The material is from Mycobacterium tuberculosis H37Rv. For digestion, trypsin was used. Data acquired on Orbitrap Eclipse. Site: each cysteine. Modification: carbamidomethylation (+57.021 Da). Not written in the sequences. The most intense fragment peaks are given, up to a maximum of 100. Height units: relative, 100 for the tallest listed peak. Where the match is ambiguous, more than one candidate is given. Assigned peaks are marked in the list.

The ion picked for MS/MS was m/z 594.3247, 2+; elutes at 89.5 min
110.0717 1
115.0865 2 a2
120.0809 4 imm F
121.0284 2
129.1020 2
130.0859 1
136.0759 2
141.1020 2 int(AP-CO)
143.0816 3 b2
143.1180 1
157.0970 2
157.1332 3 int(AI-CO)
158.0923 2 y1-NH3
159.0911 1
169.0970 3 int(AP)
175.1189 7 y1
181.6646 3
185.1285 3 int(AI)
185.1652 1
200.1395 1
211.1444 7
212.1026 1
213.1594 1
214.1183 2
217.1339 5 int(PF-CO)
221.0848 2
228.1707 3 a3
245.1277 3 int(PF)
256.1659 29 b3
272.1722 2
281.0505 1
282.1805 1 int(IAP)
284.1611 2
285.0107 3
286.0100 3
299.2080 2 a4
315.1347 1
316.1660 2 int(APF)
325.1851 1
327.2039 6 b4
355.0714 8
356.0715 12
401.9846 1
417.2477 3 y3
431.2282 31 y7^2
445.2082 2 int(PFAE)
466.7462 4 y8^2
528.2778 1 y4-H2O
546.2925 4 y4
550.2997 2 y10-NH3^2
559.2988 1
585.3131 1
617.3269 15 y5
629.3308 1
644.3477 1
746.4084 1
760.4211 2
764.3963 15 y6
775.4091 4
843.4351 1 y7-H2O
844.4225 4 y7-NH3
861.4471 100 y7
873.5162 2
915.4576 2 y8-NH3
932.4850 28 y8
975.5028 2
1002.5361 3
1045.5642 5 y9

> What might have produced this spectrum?
AAIAPFAELER, 99%

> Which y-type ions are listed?
y1, y3, y4, y5, y6, y7, y8 and y9.